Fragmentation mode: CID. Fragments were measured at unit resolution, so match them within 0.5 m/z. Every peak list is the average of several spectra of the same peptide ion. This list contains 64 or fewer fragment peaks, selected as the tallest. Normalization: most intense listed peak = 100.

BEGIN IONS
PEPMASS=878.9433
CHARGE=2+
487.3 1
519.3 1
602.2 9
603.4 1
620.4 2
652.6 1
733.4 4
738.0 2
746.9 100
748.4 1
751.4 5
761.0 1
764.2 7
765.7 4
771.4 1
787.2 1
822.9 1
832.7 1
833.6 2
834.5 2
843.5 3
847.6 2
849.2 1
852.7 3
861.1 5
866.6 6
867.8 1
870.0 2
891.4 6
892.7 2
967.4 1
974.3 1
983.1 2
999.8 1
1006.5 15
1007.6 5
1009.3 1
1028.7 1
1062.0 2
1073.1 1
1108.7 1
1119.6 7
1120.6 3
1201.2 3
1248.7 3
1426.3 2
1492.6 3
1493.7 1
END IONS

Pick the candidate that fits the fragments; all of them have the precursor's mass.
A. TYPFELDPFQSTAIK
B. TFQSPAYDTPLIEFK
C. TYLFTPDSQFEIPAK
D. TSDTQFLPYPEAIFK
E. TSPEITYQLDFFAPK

The answer is A, TYPFELDPFQSTAIK. Number of matched b and y ions: 10 for A, 3 for B, 3 for C, 1 for D and 0 for E.

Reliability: almost certain, 99%
Annotated peaks: 733.4 b6-H2O, 738.0 y13-H2O²⁺, 746.9 y13²⁺, 751.4 b6, 866.6 b7, 870.0 prec-H2O²⁺, 891.4 y8, 1006.5 y9, 1007.6 y9+i, 1119.6 y10, 1120.6 y10+i, 1248.7 y11, 1492.6 y13, 1493.7 y13+i